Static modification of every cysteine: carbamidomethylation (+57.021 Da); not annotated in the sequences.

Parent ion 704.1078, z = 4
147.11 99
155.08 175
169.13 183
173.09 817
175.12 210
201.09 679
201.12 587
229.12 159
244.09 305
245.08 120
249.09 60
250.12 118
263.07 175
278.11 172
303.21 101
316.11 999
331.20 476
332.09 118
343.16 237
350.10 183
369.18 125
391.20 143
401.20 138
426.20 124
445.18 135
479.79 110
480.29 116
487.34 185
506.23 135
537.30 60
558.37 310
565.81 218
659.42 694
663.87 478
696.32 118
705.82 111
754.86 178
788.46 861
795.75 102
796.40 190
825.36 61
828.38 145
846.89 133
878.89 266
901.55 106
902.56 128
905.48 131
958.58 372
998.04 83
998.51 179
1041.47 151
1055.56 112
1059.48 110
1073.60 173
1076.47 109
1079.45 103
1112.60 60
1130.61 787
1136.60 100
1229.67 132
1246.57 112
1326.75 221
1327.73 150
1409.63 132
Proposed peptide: AEDINYINAHGTSTPVGDGLETAAIKR
Probability correct: 0.99
Modifications: none; Mass error: +1.0 ppm; Bonds covered: 16 of 26; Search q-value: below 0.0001; Source protein: 3-oxoacyl-[acyl-carrier-protein] synthase 2 (B9G79_09055, A0A1Z3N8A4); Residues: 304-330; Observed mass: 2812.402 Da; Order not shown by the fragments: A1-E2, N5-A9, H10-T14, A24-I25
Fragment assignments: a_2 at 173.09, y_1 at 175.12, b_2 at 201.09, int(DI-28) at 201.12, int(DI) at 229.12, int(ED) at 245.08, int(NY-28) at 250.12, int(NY) at 278.11, y_2 at 303.21, b_3 at 316.11, int(DIN) at 343.16, int(PVGD) at 369.18, int(INY) at 391.20, int(GLET) at 401.20, int(PVGDG) at 426.20, y_9^2 at 479.79, y_9^2 M+1 at 480.29, y_4 at 487.34, int(DINY) at 506.23, y_10^2 at 537.30, y_5 at 558.37, y_11^2 at 565.81, y_6 at 659.42, y_13^2 at 663.87, y_7 at 788.46, y_23^3 at 795.75, y_8 at 901.55, y_18^2 at 905.48, y_9 at 958.58, y_10 at 1073.60, y_11-18 at 1112.60, y_11 at 1130.61, y_12 at 1229.67, y_13 at 1326.75

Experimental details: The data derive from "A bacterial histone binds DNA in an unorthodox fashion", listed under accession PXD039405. Sample details: organism: Bdellovibrio bacteriovorus; material: cells; extract: whole cell extract; method: Q Exactive, HCD, 120 min gradient. Peptides were generated by digestion with trypsin. The data were collected using HCD fragmentation.